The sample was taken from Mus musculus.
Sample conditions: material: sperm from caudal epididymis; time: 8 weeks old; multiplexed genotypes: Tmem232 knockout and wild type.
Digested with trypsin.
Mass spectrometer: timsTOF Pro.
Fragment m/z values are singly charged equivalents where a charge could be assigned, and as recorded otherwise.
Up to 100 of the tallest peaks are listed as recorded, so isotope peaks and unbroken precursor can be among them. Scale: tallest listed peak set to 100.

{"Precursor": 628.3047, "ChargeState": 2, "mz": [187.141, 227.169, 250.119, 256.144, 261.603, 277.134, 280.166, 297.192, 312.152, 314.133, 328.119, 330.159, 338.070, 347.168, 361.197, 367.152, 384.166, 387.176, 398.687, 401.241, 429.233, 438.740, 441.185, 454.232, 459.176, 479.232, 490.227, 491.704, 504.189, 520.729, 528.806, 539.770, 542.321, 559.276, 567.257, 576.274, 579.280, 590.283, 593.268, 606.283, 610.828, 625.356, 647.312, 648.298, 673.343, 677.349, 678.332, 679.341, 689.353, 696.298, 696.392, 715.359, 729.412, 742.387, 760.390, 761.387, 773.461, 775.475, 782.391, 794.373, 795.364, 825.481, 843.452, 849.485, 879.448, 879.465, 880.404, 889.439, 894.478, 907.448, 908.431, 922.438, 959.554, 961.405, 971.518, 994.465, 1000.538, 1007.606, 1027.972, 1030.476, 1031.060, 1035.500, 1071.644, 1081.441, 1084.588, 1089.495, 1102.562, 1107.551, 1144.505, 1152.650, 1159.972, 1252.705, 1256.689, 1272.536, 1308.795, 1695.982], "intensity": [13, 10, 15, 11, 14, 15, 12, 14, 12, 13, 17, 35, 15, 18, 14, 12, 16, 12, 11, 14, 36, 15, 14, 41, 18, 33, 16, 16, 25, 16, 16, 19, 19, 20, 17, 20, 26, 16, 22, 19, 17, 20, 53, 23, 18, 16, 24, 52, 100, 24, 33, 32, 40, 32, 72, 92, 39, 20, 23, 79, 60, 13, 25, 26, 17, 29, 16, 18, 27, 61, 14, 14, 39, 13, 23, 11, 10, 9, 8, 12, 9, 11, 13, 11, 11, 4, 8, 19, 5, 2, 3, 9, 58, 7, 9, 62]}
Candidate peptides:
#1 ITDVIM[Oxidation]AFQAM | almost certain, 99%
Formula: C55H90N12O17S2; Calculated mass: 1254.5988 Da; Share of listed intensity explained: 26%; Cleavages seen: 7 of 10; Cleavage: one end was not made by the enzyme; Stretches of unproven order: I1-D3, A10-M11
Ions assigned: a2 at 187.141, b3-H2O at 312.152, b3 at 330.159, a4 at 401.241, b4 at 429.233, b5 at 542.321, y5 at 567.257, b6-CH4SO at 625.356, b6 at 689.353, b7-CH4SO at 696.392, b7-H2O at 742.387, b7 at 760.390, b8-CH4SO at 843.452, a8 at 879.465, b8-H2O at 889.439, b8 at 907.448, b9-CH4SO at 971.518, b9 at 1035.500